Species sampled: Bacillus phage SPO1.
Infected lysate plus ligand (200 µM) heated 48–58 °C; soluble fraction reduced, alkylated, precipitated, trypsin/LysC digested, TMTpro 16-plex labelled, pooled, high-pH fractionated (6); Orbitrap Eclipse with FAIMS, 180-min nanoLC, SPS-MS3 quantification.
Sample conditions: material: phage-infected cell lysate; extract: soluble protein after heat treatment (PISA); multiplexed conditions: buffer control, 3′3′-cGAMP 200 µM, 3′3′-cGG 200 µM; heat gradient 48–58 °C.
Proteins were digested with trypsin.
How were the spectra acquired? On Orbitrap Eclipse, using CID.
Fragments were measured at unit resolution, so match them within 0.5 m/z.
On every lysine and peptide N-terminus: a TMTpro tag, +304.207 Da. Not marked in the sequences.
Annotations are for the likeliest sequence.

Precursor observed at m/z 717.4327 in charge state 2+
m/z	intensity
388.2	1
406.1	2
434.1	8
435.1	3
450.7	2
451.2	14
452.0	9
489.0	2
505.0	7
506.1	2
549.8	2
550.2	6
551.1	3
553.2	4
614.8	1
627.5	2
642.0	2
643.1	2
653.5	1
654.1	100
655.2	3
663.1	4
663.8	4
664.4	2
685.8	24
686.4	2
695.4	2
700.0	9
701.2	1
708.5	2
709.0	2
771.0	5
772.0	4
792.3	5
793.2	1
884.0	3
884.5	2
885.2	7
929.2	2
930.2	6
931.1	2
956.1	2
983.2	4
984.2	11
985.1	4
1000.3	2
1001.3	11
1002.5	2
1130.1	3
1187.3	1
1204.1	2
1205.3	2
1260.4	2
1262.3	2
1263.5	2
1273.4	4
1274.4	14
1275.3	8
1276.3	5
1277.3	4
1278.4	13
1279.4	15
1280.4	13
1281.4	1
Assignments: 451.2 -> y1 +K | 550.2 -> y2 +V | 792.3 -> y4 +EL | 434.1 -> b1 +E | 505.0 -> b2 +A | 435.1 -> b1 isotope | 506.1 -> b2 isotope | 793.2 -> y4 isotope
Ranked matches:
1) EAHELVK [0.70]
2) another sequence or form [0.30]